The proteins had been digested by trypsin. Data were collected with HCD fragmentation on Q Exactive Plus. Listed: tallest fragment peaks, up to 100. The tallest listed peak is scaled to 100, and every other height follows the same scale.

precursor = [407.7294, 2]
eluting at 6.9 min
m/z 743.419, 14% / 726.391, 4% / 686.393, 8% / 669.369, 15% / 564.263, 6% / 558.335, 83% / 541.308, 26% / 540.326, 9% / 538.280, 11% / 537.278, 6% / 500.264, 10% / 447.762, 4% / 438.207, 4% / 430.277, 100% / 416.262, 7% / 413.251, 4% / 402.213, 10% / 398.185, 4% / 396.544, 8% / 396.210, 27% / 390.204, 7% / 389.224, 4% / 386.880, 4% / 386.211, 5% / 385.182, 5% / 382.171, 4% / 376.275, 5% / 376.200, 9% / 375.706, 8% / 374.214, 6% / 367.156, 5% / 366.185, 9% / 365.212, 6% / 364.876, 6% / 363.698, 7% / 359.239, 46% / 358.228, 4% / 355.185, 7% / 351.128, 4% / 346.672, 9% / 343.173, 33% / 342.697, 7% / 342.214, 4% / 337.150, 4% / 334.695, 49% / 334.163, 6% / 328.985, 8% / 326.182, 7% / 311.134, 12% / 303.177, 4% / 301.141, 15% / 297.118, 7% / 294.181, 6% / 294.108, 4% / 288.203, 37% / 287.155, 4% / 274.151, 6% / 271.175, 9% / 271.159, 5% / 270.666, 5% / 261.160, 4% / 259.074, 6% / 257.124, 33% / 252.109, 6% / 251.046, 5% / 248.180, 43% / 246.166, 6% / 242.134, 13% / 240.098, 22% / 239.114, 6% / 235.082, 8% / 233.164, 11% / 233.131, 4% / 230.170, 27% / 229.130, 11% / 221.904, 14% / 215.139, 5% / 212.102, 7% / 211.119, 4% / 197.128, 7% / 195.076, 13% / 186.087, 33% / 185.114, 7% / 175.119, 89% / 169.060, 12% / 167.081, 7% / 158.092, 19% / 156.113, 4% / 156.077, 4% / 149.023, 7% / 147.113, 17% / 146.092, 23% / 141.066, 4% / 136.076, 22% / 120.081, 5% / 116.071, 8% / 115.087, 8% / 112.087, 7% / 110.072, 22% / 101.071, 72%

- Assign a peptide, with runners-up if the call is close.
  {"AGQQAALR": "99%"}

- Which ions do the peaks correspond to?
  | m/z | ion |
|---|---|
| 101.071 | a_2 |
| 112.087 | immonium R-NH3 |
| 158.092 | y_1-NH3 |
| 175.119 | y_1 |
| 186.087 | internal GQ |
| 229.130 | a_3 |
| 239.114 | b_3-H2O |
| 240.098 | b_3-NH3 |
| 257.124 | b_3 |
| 271.159 | y_5-NH3++ |
| 271.175 | y_2-NH3 |
| 288.203 | y_2 |
| 342.214 | y_3-NH3 |
| 359.239 | y_3 |
| 363.698 | y_7-NH3++ |
| 385.182 | b_4 |
| 413.251 | y_4-NH3 |
| 430.277 | y_4 |
| 438.207 | b_5-H2O |
| 541.308 | y_5-NH3 |
| 558.335 | y_5 |
| 669.369 | y_6-NH3 |
| 686.393 | y_6 |
| 726.391 | y_7-NH3 |
| 743.419 | y_7 |

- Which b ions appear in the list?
  b3 and b4.